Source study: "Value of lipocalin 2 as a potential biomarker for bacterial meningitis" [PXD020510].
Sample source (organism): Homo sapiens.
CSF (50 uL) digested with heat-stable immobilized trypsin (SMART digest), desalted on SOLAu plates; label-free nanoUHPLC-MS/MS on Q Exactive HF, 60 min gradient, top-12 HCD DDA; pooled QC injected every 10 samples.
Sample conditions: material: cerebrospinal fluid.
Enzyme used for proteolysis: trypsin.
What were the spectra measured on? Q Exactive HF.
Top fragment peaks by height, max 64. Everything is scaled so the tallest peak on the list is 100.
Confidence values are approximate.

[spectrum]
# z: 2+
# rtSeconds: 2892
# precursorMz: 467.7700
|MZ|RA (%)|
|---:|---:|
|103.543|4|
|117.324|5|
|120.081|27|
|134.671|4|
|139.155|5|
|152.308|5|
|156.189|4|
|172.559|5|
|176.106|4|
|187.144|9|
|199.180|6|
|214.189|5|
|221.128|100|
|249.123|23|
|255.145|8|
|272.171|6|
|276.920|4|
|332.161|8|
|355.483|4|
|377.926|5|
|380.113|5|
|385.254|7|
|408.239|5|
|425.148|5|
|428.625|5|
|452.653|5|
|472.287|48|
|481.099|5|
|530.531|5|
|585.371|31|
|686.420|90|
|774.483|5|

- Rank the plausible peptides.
  TFTLSLPR, almost certain, 99%

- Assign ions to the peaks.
  272.171	y2
385.254	y3
472.287	y4
585.371	y5
686.420	y6
249.123	b2
255.145	y2-NH3
408.239	y7-H2O++
332.161	b3-H2O
221.128	a2
120.081	imm. F

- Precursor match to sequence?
  Error -3.1 ppm vs. calculated m/z 467.7715.

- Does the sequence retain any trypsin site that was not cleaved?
  Zero missed sites.

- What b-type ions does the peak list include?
  b2.